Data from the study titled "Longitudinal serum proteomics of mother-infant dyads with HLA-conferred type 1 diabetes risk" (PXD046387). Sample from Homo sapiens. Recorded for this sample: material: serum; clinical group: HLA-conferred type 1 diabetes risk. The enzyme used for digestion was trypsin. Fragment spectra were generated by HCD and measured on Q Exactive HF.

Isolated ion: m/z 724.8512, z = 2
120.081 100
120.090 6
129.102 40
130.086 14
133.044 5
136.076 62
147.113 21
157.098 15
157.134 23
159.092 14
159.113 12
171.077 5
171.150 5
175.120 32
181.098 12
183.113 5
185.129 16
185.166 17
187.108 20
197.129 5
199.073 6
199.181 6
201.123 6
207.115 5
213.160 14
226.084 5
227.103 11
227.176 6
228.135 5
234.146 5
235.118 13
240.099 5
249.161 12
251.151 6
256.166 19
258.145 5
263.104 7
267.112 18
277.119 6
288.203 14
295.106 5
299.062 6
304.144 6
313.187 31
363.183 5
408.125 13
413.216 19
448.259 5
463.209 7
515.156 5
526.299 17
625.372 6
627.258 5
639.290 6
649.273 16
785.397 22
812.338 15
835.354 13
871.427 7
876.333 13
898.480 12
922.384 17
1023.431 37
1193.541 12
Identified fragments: 129.102 is a1+, 133.044 is immonium C(cam), 157.098 is b1+, 159.092 is immonium W, 175.120 is y1+, 256.166 is b2+, 313.187 is b3+, 463.209 is y4+, 649.273 is y6+, 835.354 is y7+, 922.384 is y8+, 1023.431 is y9+, 1193.541 is y11+
Ranked matches:
  [Carbamyl]-LVGITSWGEGC[Carbamidomethyl]AR (prob. 85%)
  another sequence or form (prob. 15%)
Chemical formula: C61H97N19O20S; Theoretical neutral mass: 1447.6878 Da; Mass error: +0.0 ppm; Share of listed intensity explained: 28%; Cleavages seen: 9 of 12; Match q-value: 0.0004; Residues whose order the peaks leave open: G8-E9, G10-A12